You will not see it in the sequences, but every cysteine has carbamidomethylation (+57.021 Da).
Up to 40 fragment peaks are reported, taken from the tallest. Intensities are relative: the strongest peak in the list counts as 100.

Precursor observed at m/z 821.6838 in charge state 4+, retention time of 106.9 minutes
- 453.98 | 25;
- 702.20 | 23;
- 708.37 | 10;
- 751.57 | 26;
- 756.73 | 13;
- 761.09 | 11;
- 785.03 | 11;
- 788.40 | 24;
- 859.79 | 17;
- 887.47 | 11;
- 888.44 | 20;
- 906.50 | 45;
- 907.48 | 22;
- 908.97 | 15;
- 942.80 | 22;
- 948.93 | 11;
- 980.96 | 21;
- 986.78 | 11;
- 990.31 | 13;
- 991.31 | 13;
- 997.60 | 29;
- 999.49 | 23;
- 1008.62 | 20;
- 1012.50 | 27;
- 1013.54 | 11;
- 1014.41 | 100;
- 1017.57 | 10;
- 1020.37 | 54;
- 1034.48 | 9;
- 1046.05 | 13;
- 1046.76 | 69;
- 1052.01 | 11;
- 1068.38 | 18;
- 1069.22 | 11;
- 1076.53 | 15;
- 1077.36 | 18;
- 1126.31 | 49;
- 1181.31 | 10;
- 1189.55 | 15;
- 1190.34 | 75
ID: ILTLTDQFNKLDVDGKGYLDQPTTIKAFE (prob. 90%)
Modifications: none
Theoretical neutral mass: 3282.7024 Da
Precursor mass error: +1.1 ppm
Intensity explained: 29%
From protein: Fimbrin (fim1, O59945)
Protein positions: 18-46
Species: Schizosaccharomyces pombe
Observed mass: 3282.706 Da
Assigned peaks:
ion	m/z
y6	708.37
y8	906.50
y8++	453.98
y9	1034.48
y18++	999.49
y21+++	785.03
b12++	702.20
b13++	751.57
b19++	1068.38
b21++	1189.55
b23+++	859.79
y8-H2O	888.44
y9-NH3	1017.57
y8 M+1	907.48

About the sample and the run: Organism(s): Schizosaccharomyces pombe OY26. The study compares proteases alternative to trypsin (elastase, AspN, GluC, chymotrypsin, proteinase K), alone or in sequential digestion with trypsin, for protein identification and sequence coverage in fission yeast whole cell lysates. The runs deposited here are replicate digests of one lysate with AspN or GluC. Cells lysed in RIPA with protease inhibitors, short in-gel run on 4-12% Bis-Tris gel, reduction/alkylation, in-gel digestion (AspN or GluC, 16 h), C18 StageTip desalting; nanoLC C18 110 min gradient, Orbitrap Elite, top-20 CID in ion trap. The sample: strain: oy26; material: whole cell lysate; extract: in-gel digest with GluC. The digest was prepared with Glu-C. The spectra come from LTQ Orbitrap Elite, and fragmentation was by CID. Fragments were measured at unit resolution, so match them within 0.5 m/z.